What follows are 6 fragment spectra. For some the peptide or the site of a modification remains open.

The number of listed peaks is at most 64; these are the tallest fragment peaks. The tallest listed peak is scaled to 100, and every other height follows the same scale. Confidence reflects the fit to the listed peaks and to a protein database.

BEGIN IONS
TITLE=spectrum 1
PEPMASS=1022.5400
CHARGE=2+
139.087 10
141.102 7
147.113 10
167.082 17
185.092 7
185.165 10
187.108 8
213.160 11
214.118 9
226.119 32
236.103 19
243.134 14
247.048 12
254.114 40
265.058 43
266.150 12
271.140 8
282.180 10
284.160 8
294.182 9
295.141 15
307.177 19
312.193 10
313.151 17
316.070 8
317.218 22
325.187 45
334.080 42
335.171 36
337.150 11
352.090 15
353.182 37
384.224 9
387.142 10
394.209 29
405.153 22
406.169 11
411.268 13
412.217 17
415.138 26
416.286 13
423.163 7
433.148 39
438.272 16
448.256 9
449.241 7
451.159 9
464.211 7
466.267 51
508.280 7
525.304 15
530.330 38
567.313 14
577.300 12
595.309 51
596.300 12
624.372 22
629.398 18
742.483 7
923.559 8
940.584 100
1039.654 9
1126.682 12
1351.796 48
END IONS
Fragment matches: 147.113 (y1), 317.218 (y3), 416.286 (y4), 530.330 (y5), 629.398 (y6), 742.483 (y7), 940.584 (y9), 1039.654 (y10), 1126.682 (y11), 1351.796 (y13), 265.058 (b2), 352.090 (b3), 451.159 (b4), 923.559 (y9-17), 167.082 (b2-98), 247.048 (b2-18), 254.114 (b3-98), 334.080 (b3-18), 353.182 (b4-98), 433.148 (b4-18), 466.267 (b5-98), 595.309 (b6-98), 423.163 (a4), 185.092 (int. PS), 185.165 (int. VL-28), 187.108 (int. SV), 213.160 (int. VL), 214.118 (int. VN), 226.119 (int. PQ), 243.134 (int. LE), 266.150 (int. PSV-18), 271.140 (int. NVG), 284.160 (int. PSV), 294.182 (int. PTL-18), 295.141 (int. PQS-18), 312.193 (int. PTL), 313.151 (int. PQS), 384.224 (int. NVGL), 412.217 (int. PQSV), 525.304 (int. PTLVN), 624.372 (int. PTLVNV)
Rank 1: S(ph)PSVLEPQSVPTLVNVGLK, probability 99%

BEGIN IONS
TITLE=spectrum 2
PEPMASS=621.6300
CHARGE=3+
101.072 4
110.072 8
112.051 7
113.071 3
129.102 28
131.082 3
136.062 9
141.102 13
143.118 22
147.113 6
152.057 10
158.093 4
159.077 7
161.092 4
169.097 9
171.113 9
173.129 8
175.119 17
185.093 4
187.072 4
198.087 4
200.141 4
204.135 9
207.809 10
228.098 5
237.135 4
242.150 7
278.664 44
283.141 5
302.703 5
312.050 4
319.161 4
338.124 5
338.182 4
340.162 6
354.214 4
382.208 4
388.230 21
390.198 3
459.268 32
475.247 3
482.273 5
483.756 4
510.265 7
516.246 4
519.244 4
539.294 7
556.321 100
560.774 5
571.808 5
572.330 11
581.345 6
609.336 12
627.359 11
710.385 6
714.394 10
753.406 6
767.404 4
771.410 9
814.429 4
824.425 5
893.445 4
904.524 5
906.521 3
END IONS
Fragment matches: 175.119 (y1), 388.230 (y4), 459.268 (y5), 556.321 (y6), 278.664 (y6^2), 627.359 (y7), 714.394 (y8), 771.410 (y9), 171.113 (b2), 510.265 (b5), 609.336 (b6), 710.385 (b7), 767.404 (b8), 824.425 (b9), 158.093 (y1-17), 539.294 (y6-17), 753.406 (y9-18), 893.445 (b10-98), 143.118 (a2), 482.273 (a5), 581.345 (a6), 131.082 (int. TG-28), 141.102 (int. AP-28), 159.077 (int. TG), 169.097 (int. AP), 237.135 (int. HV), 283.141 (int. PAGG), 338.182 (int. THV), 340.162 (int. TTH), 382.208 (int. PAGGV), 110.072 (imm. H)
Rank 1: GLTTHVTGGS(ph)TGSAPAGGVR, probability 70%; GLTTHVTGGST(ph)GSAPAGGVR, probability 30%
The peaks do not settle the modification site.

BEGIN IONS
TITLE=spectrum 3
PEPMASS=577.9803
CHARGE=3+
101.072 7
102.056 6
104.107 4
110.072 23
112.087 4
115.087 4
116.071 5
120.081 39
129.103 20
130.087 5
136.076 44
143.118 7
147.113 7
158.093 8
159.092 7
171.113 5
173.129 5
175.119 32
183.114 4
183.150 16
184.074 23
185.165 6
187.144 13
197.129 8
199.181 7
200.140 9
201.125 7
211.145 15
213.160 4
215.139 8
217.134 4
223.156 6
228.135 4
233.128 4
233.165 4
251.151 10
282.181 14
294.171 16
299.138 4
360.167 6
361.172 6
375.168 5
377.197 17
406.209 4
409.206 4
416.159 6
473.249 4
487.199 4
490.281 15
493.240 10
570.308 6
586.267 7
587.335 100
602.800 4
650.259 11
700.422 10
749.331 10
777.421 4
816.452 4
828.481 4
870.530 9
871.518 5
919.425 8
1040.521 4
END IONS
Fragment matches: 175.119 (y1), 377.197 (y3), 490.281 (y4), 587.335 (y5), 294.171 (y5^2), 700.422 (y6), 870.530 (y8), 375.168 (b3), 650.259 (b6), 749.331 (b7), 919.425 (b9), 158.093 (y1-17), 360.167 (y3-17), 473.249 (y4-17), 570.308 (y5-17), 586.267 (b6-64), 233.128 (a2), 143.118 (int. AV-28), 171.113 (int. AV), 183.150 (int. LP-28), 185.165 (int. VL-28), 211.145 (int. LP), 213.160 (int. VL), 282.181 (int. PLA), 416.159 (int. PNGM(ox)), 487.199 (int. PNGM(ox)A), 112.087 (imm. R-17), 136.076 (imm. Y)
Rank 1: YPNGM(ox)AVLGLLPLAMR, probability 99%

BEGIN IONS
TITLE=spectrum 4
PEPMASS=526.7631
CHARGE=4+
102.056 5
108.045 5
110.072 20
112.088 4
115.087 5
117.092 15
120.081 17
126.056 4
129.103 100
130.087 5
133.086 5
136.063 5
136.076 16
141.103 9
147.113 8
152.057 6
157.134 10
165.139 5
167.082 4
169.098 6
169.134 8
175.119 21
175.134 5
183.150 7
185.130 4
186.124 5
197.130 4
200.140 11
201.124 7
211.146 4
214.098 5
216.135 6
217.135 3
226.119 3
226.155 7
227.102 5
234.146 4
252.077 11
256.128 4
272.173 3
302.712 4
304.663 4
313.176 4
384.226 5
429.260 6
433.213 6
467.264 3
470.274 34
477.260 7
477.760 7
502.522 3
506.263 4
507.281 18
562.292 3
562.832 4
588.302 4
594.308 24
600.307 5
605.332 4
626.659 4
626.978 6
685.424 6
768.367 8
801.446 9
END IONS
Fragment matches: 175.119 (y1), 272.173 (y2), 470.274 (y8^2), 562.832 (y10^2), 768.367 (b7-98), 102.056 (a1), 112.088 (imm. R-17)
Rank 1: ERGQS(ph)LDNGKPLATERPR, probability 80%

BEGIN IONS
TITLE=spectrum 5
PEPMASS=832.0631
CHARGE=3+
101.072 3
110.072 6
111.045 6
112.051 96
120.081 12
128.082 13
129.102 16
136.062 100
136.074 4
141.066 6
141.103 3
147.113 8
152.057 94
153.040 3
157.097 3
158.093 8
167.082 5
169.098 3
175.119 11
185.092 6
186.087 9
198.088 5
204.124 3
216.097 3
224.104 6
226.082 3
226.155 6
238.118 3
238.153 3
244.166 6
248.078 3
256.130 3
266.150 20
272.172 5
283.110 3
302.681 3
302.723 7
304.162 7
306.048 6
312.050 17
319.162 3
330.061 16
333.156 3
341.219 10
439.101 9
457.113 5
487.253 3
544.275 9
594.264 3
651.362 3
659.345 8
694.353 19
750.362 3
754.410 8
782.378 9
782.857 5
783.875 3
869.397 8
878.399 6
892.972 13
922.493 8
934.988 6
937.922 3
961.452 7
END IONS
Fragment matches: 147.113 (y1), 319.162 (y3), 487.253 (y5), 544.275 (y6), 754.410 (y8), 922.493 (y10), 651.362 (y14^2), 892.972 (y19^2), 216.097 (b2), 129.102 (y1-18), 198.088 (b2-18), 101.072 (a1)
Rank 1: QSANQT(ph)PSNQGPGPKPAPIGPAGDK, probability 80%; QS(ph)ANQTPSNQGPGPKPAPIGPAGDK, probability 5%
The peaks do not settle the modification site.

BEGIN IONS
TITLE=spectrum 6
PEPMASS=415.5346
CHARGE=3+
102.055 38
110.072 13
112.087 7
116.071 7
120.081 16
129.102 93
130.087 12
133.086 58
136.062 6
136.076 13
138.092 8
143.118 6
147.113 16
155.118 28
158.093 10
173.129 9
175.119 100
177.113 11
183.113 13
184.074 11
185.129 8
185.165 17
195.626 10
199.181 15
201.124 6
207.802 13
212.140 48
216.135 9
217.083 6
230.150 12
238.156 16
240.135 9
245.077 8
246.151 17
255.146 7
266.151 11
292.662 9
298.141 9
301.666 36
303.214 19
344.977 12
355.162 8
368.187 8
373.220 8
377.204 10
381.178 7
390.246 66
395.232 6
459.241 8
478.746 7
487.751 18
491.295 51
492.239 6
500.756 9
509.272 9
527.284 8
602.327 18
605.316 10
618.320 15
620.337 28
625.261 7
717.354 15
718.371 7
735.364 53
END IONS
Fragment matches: 175.119 (y1), 303.214 (y2), 390.246 (y3), 195.626 (y3^2), 491.295 (y4), 246.151 (y4^2), 620.337 (y5), 735.364 (y6), 368.187 (y6^2), 230.150 (b2), 625.261 (b5), 158.093 (y1-17), 373.220 (y3-17), 602.327 (y5-18), 301.666 (y5-18^2), 717.354 (y6-18), 459.241 (y8-98^2), 212.140 (b2-18), 527.284 (b5-98), 216.135 (int. SK), 217.083 (int. DE-28), 245.077 (int. DE), 102.055 (imm. E), 112.087 (imm. R-17)
Rank 1: KTS(ph)IDETSKR, probability 98%

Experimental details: Organism(s): Neurospora crassa. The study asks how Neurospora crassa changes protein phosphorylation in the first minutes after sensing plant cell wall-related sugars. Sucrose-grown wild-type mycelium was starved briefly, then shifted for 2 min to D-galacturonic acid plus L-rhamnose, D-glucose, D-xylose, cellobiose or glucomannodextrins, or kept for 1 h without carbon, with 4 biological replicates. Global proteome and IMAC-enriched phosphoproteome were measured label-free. The digesting enzyme was trypsin. Spectrometer: Q Exactive.